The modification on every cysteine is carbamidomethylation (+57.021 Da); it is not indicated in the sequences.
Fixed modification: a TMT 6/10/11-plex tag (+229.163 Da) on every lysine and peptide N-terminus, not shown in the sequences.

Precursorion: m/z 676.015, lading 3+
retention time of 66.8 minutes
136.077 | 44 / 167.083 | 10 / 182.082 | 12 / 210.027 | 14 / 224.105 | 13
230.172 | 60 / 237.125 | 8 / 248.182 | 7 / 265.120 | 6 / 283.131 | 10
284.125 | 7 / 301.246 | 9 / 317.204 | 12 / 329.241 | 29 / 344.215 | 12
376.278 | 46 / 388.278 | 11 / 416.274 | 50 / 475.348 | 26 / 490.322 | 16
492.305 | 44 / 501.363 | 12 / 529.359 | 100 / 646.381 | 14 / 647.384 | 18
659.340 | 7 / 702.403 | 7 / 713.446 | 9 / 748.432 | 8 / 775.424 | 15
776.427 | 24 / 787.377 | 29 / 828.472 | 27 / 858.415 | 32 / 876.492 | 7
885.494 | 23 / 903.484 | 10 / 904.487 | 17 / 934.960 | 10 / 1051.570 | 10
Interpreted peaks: nothing assigned
Top hit: no peptide assigned
Precursor neutral mass: 2025.023 Da

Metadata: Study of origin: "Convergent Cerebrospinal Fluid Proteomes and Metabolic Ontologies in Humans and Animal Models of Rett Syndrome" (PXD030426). Species in the dataset: Homo sapiens and Rattus norvegicus. For digestion, trypsin was used. Instrument used: Orbitrap Fusion Lumos. Fragmentation used: HCD.